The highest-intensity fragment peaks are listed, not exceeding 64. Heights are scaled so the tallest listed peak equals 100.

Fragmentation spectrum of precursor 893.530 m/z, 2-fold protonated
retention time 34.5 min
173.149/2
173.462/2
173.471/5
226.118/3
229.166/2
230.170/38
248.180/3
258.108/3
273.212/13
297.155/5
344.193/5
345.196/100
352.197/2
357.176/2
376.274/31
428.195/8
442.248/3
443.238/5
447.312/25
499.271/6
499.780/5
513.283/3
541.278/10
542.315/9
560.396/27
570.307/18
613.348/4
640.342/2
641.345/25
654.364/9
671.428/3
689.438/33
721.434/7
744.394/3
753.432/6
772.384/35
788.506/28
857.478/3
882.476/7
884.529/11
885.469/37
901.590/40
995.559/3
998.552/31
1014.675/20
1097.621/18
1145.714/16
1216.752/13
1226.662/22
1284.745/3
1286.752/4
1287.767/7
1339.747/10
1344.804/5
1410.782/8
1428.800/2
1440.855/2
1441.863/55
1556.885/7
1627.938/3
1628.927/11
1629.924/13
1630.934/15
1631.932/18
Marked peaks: 345.196 is b1+ | 1441.863 is y12+ | 901.590 is y6+ | 230.170 is whole tag | 885.469 is b7+ | 772.384 is b6+ | 689.438 is y4+ | 376.274 is y1+ | 998.552 is b8+ | 788.506 is y5+ | 560.396 is y3+ | 447.312 is y2+ | 641.345 is b5+ | 1226.662 is b10+ | 1014.675 is y7+ | 570.307 is b4+ | 1097.621 is b9+ | 1145.714 is y8+ | 1216.752 is y9+ | 884.529 is precursor-H2O++ | 1339.747 is b11+ | 541.278 is int PGAAMI | 542.315 is a4+ | 1410.782 is b12+ | 428.195 is int PGAAM | 721.434 is y12++ | 499.271 is b3+ | 297.155 is int PGAA | 1344.804 is y11+ | 613.348 is a5+ | 857.478 is a7+ | 744.394 is a6+ | 671.428 is y4-H2O+ | 226.118 is int PGA | 442.248 is b2+
Ranked matches:
1. (tmt)-DPGAAMILVELAK(tmt) (99%)
Calculated monoisotopic mass: 1785.0476 Da
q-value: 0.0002
Source protein: methylmalonate-semialdehyde dehydrogenase (CoA acylating) (CTHT_0053600, G0SBH5)
Position in protein: 267-279
Protein's organism: Chaetomium thermophilum
Order not shown by the fragments: none

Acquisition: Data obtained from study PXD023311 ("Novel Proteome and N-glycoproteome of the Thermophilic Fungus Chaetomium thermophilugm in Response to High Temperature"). This sample is of Thermochaetoides thermophila origin. Sample details: strain: CGMCC 3.17990; material: mycelium; medium: CCM medium; time: 3 days growth; temperature: 30, 50 and 55 °C mixed in one TMT set; fraction: 9. The peptides come from proteins digested with trypsin. The instrument in this experiment was Q Exactive Plus; ions were fragmented by HCD.